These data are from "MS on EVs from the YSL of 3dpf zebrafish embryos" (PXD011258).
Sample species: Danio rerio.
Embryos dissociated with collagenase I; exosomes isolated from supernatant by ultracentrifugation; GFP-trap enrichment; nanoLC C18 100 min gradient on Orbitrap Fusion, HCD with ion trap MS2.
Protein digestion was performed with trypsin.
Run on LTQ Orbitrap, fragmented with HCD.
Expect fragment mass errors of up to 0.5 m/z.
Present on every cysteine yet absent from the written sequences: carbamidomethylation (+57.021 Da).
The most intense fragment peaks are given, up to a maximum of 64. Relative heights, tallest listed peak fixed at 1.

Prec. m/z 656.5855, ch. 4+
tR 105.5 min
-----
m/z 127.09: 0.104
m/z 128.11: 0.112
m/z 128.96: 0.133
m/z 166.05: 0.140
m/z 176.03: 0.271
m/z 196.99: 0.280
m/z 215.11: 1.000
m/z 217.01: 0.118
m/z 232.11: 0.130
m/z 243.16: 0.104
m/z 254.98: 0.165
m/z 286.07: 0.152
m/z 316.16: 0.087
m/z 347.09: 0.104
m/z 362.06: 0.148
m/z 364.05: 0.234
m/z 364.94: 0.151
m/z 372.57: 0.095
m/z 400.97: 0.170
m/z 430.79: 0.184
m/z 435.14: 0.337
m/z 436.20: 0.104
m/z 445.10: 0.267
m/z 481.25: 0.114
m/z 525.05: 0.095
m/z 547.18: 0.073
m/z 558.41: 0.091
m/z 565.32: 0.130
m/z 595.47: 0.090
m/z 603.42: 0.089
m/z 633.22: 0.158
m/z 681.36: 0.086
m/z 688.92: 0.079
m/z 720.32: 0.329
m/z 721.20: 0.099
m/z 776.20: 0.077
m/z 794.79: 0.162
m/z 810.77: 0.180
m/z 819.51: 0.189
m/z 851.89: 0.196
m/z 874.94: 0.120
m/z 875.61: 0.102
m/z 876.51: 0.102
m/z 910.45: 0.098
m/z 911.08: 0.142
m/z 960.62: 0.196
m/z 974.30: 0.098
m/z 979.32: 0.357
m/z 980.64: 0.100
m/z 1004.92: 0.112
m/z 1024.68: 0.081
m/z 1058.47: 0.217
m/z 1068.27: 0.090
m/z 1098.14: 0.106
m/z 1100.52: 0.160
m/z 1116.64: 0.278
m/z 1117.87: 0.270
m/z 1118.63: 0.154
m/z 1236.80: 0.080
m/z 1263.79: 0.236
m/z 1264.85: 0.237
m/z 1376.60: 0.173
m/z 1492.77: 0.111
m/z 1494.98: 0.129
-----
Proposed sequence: (ac)-SLFTDVVAEKDLFHCVSFTLPR
ID confidence: 80%
Next best: anything else (prob. 20%)
Precursor neutral mass: 2622.313 Da
Fragment assignments:
a2: 215.11
b2: 243.16
y2-NH3: 254.98
a3: 362.06
y5: 633.22
y11^2+: 688.92
y6: 720.32
y6 isotope: 721.20
a7: 776.20
y13^2+: 810.77
y7: 819.51
y14^2+: 874.94
y15^2+: 910.45
y8: 979.32
y9: 1116.64
y10: 1263.79
y11: 1376.60